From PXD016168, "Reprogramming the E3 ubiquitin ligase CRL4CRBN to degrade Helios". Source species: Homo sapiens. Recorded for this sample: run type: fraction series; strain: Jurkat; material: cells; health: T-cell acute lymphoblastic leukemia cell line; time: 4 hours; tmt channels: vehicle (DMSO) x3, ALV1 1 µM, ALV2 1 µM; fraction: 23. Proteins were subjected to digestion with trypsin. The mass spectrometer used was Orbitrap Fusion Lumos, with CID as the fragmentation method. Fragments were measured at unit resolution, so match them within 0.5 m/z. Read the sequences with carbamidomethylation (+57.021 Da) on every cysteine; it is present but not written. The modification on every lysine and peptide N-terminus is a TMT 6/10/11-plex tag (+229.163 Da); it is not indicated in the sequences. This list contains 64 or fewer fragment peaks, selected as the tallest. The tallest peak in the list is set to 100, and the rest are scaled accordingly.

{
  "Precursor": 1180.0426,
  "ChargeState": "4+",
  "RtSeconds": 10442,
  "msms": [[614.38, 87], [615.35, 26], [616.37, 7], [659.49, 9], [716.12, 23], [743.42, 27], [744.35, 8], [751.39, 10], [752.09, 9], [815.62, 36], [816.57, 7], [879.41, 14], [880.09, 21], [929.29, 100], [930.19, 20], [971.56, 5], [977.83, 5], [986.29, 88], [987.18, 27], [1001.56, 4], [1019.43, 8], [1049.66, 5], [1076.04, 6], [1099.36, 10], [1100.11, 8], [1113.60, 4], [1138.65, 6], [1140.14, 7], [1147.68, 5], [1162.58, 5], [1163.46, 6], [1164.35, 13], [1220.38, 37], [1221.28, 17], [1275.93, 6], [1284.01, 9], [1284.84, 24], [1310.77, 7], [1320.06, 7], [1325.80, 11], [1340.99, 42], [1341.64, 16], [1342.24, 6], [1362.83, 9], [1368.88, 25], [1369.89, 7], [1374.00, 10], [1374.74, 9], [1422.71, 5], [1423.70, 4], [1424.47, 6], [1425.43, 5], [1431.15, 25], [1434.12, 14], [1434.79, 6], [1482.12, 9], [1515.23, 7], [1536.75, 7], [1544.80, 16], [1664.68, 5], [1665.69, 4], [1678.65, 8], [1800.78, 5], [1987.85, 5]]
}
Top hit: SDASREELAELAQQVNPEEIQLGEDEDEDEM[Oxidation]DLEPNEVR with an M+1 precursor
Certainty: 0.60
Also possible: SDASREELAELAQQVN[Deamidated]PEEIQLGEDEDEDEM[Oxidation]DLEPNEVR, probability 0.10; SDASREELAELAQQVNPEEIQ[Deamidated]LGEDEDEDEM[Oxidation]DLEPNEVR, probability 0.05; SDASREELAELAQQ[Deamidated]VNPEEIQLGEDEDEDEM[Oxidation]DLEPNEVR, probability 0.05; anything else, probability 0.20
From protein: Pre-mRNA-splicing factor SYF1 (XAB2, Q9HCS7) | Residues: 800-838
Fragment annotation for the first candidate: b15²⁺ = 929.29, b16²⁺ = 986.29, y5 = 614.38, b22²⁺ = 1340.99, b20²⁺ = 1220.38, b13²⁺ = 815.62, y6 = 743.42, y5 13C = 615.35, b11²⁺ = 716.12, b14²⁺ = 879.41, b24²⁺ = 1434.12, b12²⁺ = 751.39, y23²⁺ = 1374.00, b18²⁺ = 1099.36, y11 = 1362.83, b21²⁺ = 1284.01, b10²⁺ = 659.49, y6 13C = 744.35, y8 = 971.56